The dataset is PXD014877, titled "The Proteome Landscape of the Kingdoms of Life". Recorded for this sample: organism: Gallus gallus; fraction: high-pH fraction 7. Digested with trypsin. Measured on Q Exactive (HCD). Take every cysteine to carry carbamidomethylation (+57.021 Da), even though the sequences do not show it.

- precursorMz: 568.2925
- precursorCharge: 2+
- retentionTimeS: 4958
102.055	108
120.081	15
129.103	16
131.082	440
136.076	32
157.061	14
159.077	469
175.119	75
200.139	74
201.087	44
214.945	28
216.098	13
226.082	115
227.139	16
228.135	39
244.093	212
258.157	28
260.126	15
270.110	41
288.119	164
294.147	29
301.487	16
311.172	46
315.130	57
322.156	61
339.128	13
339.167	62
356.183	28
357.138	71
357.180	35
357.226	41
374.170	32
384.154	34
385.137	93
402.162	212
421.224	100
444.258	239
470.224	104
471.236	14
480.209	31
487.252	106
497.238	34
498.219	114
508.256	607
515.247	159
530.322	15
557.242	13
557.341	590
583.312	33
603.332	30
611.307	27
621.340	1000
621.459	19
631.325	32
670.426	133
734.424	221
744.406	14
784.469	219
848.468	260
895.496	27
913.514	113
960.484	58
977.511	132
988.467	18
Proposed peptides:
1. SAENILSVM[Oxidation]R [0.99]
PTMs: oxidation on M9
Precursor error: +0.1 ppm
Matched intensity: 92%
Cleavages seen: 8 of 9
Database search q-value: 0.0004
Source protein: Leucine rich pentatricopeptide repeat containing (LRPPRC, A0A8V0ZKH6)
Precursor neutral mass: 1134.570 Da
Peak labels: 102.055 = imm. E | 131.082 = a(2) | 159.077 = b(2) | 175.119 = y(1) | 200.139 = int(NI-CO) | 201.087 = int(AE) | 216.098 = int(EN-CO) | 226.082 = int(EN-H2O) | 228.135 = int(NI) | 244.093 = int(EN) | 258.157 = y(2)-CH4SO | 260.126 = a(3) | 270.110 = b(3)-H2O | 288.119 = b(3) | 311.172 = y(5)++ | 315.130 = int(AEN) | 322.156 = y(2) | 339.167 = int(ENI-H2O) | 357.180 = int(ENI) | 357.226 = y(3)-CH4SO | 374.170 = a(4) | 384.154 = b(4)-H2O | 385.137 = b(4)-NH3 | 402.162 = b(4) | 421.224 = y(3) | 444.258 = y(4)-CH4SO | 487.252 = a(5) | 497.238 = b(5)-H2O | 498.219 = b(5)-NH3 | 508.256 = y(4) | 515.247 = b(5) | 557.341 = y(5)-CH4SO | 603.332 = y(5)-H2O | 611.307 = b(6)-NH3 | 621.340 = y(5) | 670.426 = y(6)-CH4SO | 734.424 = y(6) | 784.469 = y(7)-CH4SO | 848.468 = y(7) | 913.514 = y(8)-CH4SO | 960.484 = y(8)-NH3 | 977.511 = y(8)